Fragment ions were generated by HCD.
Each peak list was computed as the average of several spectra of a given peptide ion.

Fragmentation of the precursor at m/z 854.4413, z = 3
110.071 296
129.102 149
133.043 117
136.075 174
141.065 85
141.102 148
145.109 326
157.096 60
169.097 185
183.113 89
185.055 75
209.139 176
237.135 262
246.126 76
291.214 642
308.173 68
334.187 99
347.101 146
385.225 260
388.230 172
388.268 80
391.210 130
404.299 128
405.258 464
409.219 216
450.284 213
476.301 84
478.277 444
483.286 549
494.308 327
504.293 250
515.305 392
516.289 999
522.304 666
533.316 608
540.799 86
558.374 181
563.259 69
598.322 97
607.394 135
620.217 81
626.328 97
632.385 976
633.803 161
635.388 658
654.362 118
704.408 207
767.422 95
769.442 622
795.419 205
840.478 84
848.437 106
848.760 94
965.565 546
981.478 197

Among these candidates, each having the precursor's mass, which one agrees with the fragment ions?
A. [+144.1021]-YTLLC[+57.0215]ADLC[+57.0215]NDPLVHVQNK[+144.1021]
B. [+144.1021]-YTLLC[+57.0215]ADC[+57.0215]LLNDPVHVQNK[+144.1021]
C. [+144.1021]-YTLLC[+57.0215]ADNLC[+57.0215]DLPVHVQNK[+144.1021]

B.

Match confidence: secure, 99%
Peak assignments: imm. H at 110.071 | imm. C(cam) at 133.043 | imm. Y at 136.075 | whole tag at 145.109 | int VH-28 at 209.139 | int VH at 237.135 | y(1) at 291.214 | b(1) at 308.173 | int PVH at 334.187 | int C[+57.0215]AD at 347.101 | y(5)^2+ at 385.225 | y(2)-17 at 388.230 | b(2)-18 at 391.210 | y(2) at 405.258 | b(2) at 409.219 | y(7)^2+ at 483.286 | a(3) at 494.308 | b(3)-18 at 504.293 | y(3)-18 at 515.305 | y(3)-17 at 516.289 | b(3) at 522.304 | y(3) at 533.316 | y(8)^2+ at 540.799 | a(4) at 607.394 | y(4) at 632.385 | b(4) at 635.388 | y(10)^2+ at 654.362 | a(5) at 767.422 | y(5) at 769.442 | b(5) at 795.419 | y(13)^2+ at 848.437 | precursor-17^3+ at 848.760 | y(7) at 965.565 | b(7) at 981.478